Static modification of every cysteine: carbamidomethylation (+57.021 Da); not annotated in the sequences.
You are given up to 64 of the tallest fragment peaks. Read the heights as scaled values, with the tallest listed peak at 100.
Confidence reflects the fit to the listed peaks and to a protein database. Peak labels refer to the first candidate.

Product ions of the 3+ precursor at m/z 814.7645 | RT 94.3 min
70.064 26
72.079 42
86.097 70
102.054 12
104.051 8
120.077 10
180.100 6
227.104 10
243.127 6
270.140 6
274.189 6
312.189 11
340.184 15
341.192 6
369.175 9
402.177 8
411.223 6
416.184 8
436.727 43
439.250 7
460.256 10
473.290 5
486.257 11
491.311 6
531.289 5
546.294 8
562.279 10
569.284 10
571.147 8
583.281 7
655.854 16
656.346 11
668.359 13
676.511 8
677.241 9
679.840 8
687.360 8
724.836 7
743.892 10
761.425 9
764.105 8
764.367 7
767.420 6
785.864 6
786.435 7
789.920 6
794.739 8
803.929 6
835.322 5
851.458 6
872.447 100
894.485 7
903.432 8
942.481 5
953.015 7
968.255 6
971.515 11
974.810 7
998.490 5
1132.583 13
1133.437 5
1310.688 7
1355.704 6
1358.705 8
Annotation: 70.064 imm P, 72.079 imm V, 86.097 imm L/I, 102.054 imm E, 227.104 internal-PE, 274.189 y2, 369.175 b4-H2O, 411.223 internal-APEI, 436.727 y8++, 460.256 y4, 486.257 b5, 569.284 b6-H2O, 655.854 y12++, 668.359 b7-H2O, 767.420 b8-H2O, 872.447 y8, 971.515 y9, 1132.583 b11, 1310.688 y12, 1358.705 b13
Proposed sequence: LGSEVTVVEFAPEIVPSLDGEVR
Est. probability: 90%
PTMs: none
Chemical formula: C109H176N26O37
Share of listed intensity explained: 57%
Cleavages seen: 7 of 22
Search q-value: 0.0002
Protein: Dihydrolipoyl dehydrogenase (L484_026150, W9R882)

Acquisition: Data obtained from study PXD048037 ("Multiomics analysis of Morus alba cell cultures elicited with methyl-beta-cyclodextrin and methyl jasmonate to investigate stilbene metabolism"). The sample analysed here came from Morus alba. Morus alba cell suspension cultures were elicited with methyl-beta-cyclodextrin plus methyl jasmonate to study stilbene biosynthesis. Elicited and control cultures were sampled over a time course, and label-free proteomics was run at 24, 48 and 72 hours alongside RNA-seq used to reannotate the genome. Digested with trypsin. Note that the data were acquired on 6550 iFunnel Q-TOF LC/MS with CID fragmentation.